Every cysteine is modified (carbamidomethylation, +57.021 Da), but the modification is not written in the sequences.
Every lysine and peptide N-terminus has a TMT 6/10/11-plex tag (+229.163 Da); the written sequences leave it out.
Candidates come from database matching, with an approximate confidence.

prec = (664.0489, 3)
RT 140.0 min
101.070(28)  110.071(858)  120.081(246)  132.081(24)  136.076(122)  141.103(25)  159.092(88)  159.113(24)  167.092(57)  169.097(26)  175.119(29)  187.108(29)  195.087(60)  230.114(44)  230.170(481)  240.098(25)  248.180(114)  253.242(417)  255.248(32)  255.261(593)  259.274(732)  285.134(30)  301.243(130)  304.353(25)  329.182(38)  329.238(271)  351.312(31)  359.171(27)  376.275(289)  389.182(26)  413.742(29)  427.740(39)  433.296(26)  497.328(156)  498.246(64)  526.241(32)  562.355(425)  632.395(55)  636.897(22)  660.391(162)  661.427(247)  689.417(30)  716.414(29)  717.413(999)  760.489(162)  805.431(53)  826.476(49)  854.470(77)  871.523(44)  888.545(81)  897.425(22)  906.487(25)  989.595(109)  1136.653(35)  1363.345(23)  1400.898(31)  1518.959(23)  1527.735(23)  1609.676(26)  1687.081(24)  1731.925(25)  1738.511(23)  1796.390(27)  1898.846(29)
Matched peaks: 376.275 [y_1 +K] | 562.355 [y_2 +W] | 661.427 [y_3 +V] | 760.489 [y_4 +V] | 888.545 [y_5 +Q] | 989.595 [y_6 +T] | 329.238 [b_1 +V] | 497.328 [b_3 +PA] | 660.391 [b_4 +Y] | 717.413 [b_5 +G] | 854.470 [b_6 +H] | 427.740 [b_6 2+] | 871.523 [y_5-NH3] | 301.243 [a_1] | 632.395 [a_4] | 689.417 [a_5] | 826.476 [a_6] | 141.103 [int. PA-CO] | 167.092 [int. GH-CO] | 169.097 [int. PA] | 195.087 [int. GH] | 230.114 [int. TQ] | 285.134 [int. HF] | 329.182 [int. TQV] | 389.182 [int. PAYG] | 526.241 [int. PAYGH] | 101.070 [imm Q] | 110.071 [imm H] | 120.081 [imm F] | 136.076 [imm Y] | 159.092 [imm W] | 230.170 [tag ion]
Assignment: VPAYGHFTQVVWK (very high)
Mass error: +0.3 ppm | Matched intensity: 67% | Backbone bonds with an ion: 11 of 12 | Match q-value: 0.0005 | Organism: Mytilus galloprovincialis

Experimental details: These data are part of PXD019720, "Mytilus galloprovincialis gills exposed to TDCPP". Sampled organism(s): Mytilus galloprovincialis. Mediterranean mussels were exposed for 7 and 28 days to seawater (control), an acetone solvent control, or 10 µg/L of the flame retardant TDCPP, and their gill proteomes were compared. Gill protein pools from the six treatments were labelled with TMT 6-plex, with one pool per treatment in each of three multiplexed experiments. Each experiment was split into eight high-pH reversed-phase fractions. Peptides were generated by digestion with trypsin. MS used: LTQ Orbitrap Elite.